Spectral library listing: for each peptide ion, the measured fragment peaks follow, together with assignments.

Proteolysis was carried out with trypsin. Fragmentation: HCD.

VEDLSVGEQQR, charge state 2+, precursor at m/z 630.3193
803.398 <1000> = y7
617.299 <921> = y5
1031.509 <769> = y9
201.123 <591> = a2
344.145 <554> = b3
716.368 <462> = y6
229.118 <435> = b2
916.490 <311> = y8
930.486 <234>
465.750 <183>
175.119 <175> = y1
797.391 <167>
244.166 <164>
1160.567 <94>
807.364 <91>
431.236 <87> = y3
245.076 <79> = ED internal
159.091 <75>
173.128 <73>
228.134 <69>
244.108 <68>
936.409 <68>
600.274 <65> = y5-NH3
286.155 <64>
429.233 <63>
1060.826 <63>
548.271 <62>
589.594 <58>
1045.074 <57>
901.847 <57>
621.292 <56>
1073.681 <55>
301.187 <55>
358.161 <52> = EDL internal
214.118 <52>
397.205 <51>
457.238 <51>
185.091 <51>
516.284 <51>
147.113 <47>
Posterior probability: 90%

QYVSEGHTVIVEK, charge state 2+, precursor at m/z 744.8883
1098.567 <1000> = y10
264.134 <964> = a2
736.381 <891>
516.321 <876>
1099.585 <609>
292.128 <602> = b2
1197.642 <567> = y11
247.106 <559>
258.144 <549> = y2-H2O
375.223 <531> = y3
276.153 <500> = y2
882.502 <479> = y8
735.883 <458> = prec-H2O(2+)
147.112 <447> = y1
1097.528 <432> = b10-NH3
246.123 <374>
515.316 <371>
823.434 <341>
391.197 <334> = b3
984.435 <308> = b9-NH3
488.307 <307> = y4
274.119 <304> = b2-H2O
611.279 <281>
966.432 <252>
492.230 <241> = b9-H2O(2+)
885.369 <239> = b8-NH3
724.359 <228>
549.794 <225> = y10(2+)
442.699 <217> = b8-H2O(2+)
240.134 <206>
1196.600 <200> = b11-NH3
373.186 <193> = b3-H2O
548.775 <191> = b10-H2O(2+)
688.426 <188> = y6
983.457 <177> = b9-H2O
1096.546 <176> = b10-H2O
1011.545 <168> = y9
374.176 <162>
784.328 <158> = b7-NH3
461.204 <150> = b4-NH3
Posterior probability: 99%

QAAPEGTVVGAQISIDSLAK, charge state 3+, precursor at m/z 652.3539
733.401 <1000> = y7
846.493 <301> = y8
1102.615 <277> = y11
786.822 <262>
754.370 <244> = b8
832.453 <219>
736.363 <212> = b8-H2O
448.239 <207>
429.243 <203>
777.817 <185>
533.294 <184> = y5
637.290 <170> = b7-H2O
367.161 <164>
418.266 <162> = y4
646.383 <160> = y6
200.103 <157> = b2
341.110 <152>
173.128 <149>
655.304 <144> = b7
147.112 <140> = y1
817.459 <138>
632.326 <133>
349.171 <132>
547.311 <124>
958.518 <116>
375.170 <116>
385.172 <115> = PEGT internal
974.555 <109> = y9
426.200 <108>
1060.562 <106>
201.123 <102> = y2-NH3
368.685 <98>
316.149 <95> = SID internal
1201.694 <94> = y12
454.192 <94>
262.086 <91>
284.125 <90> = PEG internal
620.268 <87>
226.083 <84>
257.125 <82> = GAQ internal
Posterior probability: 98%